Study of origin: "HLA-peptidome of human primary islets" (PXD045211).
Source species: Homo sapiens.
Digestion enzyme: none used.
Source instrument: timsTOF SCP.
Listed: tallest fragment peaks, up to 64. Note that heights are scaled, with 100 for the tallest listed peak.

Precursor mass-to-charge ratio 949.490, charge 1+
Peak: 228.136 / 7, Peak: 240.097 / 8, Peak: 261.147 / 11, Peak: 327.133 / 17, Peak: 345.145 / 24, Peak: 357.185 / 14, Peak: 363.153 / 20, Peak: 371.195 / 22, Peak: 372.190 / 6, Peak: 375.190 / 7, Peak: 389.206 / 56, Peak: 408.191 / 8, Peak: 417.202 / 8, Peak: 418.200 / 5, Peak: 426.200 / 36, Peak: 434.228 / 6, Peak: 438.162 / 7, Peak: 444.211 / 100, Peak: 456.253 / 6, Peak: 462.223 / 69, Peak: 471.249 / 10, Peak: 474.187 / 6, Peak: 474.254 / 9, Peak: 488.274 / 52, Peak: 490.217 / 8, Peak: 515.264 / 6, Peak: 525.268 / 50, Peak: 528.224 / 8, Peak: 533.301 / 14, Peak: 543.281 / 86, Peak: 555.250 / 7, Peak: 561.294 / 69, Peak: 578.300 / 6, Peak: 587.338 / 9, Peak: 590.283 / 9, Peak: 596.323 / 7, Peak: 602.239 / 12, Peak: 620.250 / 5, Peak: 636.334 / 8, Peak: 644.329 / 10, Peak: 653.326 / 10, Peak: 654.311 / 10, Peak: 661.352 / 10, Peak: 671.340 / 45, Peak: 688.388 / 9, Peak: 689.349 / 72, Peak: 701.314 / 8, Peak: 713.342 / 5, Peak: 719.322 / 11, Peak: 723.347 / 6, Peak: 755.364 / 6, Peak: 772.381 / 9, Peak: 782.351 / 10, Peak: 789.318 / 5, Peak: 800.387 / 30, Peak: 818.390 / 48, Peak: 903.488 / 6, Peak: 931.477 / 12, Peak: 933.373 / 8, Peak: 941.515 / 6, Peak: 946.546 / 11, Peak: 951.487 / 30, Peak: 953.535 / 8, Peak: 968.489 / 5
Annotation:
228.136 → internal VQ
261.147 → y2
345.145 → b4-H2O
357.185 → internal VQE
363.153 → b4
371.195 → y3-H2O
375.190 → internal SSTV
389.206 → y3
434.228 → a5
444.211 → b5-H2O
456.253 → internal VVQE
462.223 → b5
471.249 → y4-NH3
488.274 → y4
533.301 → a6
543.281 → b6-H2O
561.294 → b6
587.338 → y5
661.352 → a7
671.340 → b7-H2O
688.388 → y6
689.349 → b7
800.387 → b8-H2O
818.390 → b8
931.477 → p-H2O
Possible sequences: {"SSSTVVQEI": "99%"}
Modifications: none; Calculated mass: 948.4764 Da; Intensity explained: 67%; From protein: Inhibitor of growth protein 3 (ING3, Q9NXR8); Protein's organism: Homo sapiens; Order taken from the database: none